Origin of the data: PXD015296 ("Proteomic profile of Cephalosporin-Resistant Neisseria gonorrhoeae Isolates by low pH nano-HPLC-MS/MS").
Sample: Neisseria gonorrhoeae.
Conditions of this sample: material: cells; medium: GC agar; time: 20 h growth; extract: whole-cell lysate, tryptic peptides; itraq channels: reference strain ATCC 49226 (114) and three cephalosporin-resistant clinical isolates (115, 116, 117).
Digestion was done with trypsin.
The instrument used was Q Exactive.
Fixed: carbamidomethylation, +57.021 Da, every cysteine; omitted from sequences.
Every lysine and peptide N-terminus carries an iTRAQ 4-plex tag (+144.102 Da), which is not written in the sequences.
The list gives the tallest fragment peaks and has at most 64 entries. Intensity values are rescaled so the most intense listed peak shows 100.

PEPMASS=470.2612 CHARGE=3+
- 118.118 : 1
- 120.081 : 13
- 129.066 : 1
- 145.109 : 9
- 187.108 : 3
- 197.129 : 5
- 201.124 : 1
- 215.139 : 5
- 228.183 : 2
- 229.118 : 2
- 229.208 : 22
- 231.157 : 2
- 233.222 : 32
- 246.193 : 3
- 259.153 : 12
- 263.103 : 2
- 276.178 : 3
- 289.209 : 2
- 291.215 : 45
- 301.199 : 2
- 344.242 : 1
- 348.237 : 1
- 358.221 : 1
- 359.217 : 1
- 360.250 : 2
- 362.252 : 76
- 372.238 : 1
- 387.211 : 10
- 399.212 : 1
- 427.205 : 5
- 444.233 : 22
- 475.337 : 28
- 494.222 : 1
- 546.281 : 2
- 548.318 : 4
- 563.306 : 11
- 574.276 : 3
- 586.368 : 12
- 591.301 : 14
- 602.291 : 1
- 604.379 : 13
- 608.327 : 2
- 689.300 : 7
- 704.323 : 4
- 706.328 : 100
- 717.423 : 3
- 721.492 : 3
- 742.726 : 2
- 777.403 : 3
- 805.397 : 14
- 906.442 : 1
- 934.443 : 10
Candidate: NQGFDVEIAK, probability 99%
Modified residues: only the fixed ones | Precursor error: +1.1 ppm | Cleavages seen: 9 of 9 | Precursor neutral mass: 1407.762 Da
Ions assigned:
291.215,y(1)
362.252,y(2)
475.337,y(3)
604.379,y(4)
259.153,b(1)
387.211,b(2)
444.233,b(3)
591.301,b(4)
706.328,b(5)
805.397,b(6)
934.443,b(7)
344.242,y(2)-H2O
586.368,y(4)-H2O
427.205,b(3)-NH3
574.276,b(4)-NH3
689.300,b(5)-NH3
231.157,a(1)
359.217,a(2)
563.306,a(4)
777.403,a(6)
906.442,a(7)
201.124,VE-CO internal
229.118,VE internal
263.103,FD internal
120.081,imm. F
145.109,whole tag